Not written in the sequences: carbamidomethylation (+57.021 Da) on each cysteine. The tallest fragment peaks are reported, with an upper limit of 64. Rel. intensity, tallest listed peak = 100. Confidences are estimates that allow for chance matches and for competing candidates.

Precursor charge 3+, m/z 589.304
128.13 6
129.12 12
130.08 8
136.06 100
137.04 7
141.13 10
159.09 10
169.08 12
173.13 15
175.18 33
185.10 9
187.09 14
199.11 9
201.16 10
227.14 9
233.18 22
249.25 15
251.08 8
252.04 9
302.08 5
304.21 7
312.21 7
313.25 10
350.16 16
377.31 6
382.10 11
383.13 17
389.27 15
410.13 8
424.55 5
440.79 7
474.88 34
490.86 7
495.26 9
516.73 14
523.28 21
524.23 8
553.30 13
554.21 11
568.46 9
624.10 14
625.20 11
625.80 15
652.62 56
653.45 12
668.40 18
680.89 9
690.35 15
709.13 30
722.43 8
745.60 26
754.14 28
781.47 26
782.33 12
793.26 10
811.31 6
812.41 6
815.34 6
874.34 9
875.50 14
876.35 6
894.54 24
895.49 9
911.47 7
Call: ADYLGASGHLIDAVAHR
Posterior probability: 0.99
Cleavages seen: 11 of 16 | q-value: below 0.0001 | From protein: 3-carboxy-cis,cis-muconate cycloisomerase (MSMEI_2541, I7G8W1) | Protein's organism: Mycolicibacterium smegmatis
Peak assignments: 175.18 = y1+ | 312.21 = y2+ | 383.13 = y3+ | 553.30 = y5+ | 668.40 = y6+ | 781.47 = y7+ | 894.54 = y8+ | 624.10 = y12++ | 652.62 = y13++ | 709.13 = y14++ | 187.09 = b2+ | 350.16 = b3+ | 169.08 = b2-H2O+ | 159.09 = a2+ | 136.06 = imm. Y | 782.33 = y7+ isotope | 895.49 = y8+ isotope

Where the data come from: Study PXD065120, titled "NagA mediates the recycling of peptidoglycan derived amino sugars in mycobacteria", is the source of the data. This sample is of Mycolicibacterium smegmatis origin. Cells grown in 7H9 to OD600 0.8, lysed by lysozyme, bead-beating and sonication; proteins run briefly on SDS-PAGE, in-gel trypsin digestion; nanoLC on Orbitrap Fusion, HCD, label-free. Experimental condition: material: whole cells; medium: Middlebrook 7H9; time: mid-exponential phase (OD600 0.8); genotype: nagA deletion mutant. Protease: trypsin. The mass spectrometer was Orbitrap Fusion. MS2 resolution: low (0.5 m/z tolerance).